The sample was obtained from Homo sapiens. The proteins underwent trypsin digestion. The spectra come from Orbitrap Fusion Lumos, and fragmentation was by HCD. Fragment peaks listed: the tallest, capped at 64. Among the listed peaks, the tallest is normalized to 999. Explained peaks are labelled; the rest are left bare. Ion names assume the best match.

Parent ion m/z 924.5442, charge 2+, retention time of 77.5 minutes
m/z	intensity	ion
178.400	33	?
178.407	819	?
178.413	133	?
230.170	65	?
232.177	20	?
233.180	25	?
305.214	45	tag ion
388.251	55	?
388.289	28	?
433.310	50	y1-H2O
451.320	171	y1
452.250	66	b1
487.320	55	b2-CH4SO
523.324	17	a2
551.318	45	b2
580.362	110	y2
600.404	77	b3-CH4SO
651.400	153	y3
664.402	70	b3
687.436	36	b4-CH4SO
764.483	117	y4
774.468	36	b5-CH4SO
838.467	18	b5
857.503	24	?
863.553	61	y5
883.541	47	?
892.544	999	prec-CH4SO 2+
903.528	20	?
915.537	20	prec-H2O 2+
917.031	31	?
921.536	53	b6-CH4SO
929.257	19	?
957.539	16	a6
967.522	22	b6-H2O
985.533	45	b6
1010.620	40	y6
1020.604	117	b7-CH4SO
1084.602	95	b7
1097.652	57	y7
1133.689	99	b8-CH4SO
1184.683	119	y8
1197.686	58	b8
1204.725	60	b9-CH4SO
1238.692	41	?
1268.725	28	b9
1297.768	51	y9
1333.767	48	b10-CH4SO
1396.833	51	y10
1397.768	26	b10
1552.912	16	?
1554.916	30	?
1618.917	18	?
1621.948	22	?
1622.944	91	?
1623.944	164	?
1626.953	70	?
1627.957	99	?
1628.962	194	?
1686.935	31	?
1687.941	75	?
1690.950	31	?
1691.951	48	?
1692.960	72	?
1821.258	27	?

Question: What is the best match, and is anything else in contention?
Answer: [+304.2071]-M[+15.9949]VLSSFVLAEK[+304.2071]
How sure: 99%

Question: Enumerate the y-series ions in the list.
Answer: y1, y2, y3, y4, y5, y6, y7, y8, y9 and y10.

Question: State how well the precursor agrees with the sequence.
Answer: Against the calculated m/z of 924.5435, the error is +0.8 ppm.